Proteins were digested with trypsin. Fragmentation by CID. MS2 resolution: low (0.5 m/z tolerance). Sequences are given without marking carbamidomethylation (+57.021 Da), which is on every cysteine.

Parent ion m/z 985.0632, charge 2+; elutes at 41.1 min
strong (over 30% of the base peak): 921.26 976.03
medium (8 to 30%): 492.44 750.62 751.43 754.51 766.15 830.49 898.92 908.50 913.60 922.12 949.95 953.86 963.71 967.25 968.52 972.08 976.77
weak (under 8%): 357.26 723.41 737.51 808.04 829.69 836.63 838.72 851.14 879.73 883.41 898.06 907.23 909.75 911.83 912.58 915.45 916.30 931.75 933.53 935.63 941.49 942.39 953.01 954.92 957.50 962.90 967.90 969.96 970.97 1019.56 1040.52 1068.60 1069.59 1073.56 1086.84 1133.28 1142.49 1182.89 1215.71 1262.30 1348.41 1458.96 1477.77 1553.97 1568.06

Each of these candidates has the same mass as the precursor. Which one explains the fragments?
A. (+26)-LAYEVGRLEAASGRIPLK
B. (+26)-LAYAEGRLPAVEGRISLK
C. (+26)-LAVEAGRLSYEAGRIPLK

(+26)-LAVEAGRLSYEAGRIPLK, labeled C. How many b and y ions does each candidate match? 6 for A, 6 for B and 14 for C.

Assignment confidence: 0.85
Matched peaks: 357.26 = y3, 754.51 = y7, 883.41 = y8, 766.15 = y14(2+), 830.49 = y15(2+), 723.41 = b7, 836.63 = b8, 1215.71 = b11, 750.62 = b14(2+), 737.51 = y7-NH3, 492.44 = b5-H2O, 1068.60 = b10-H2O, 976.03 = precursor-H2O(2+)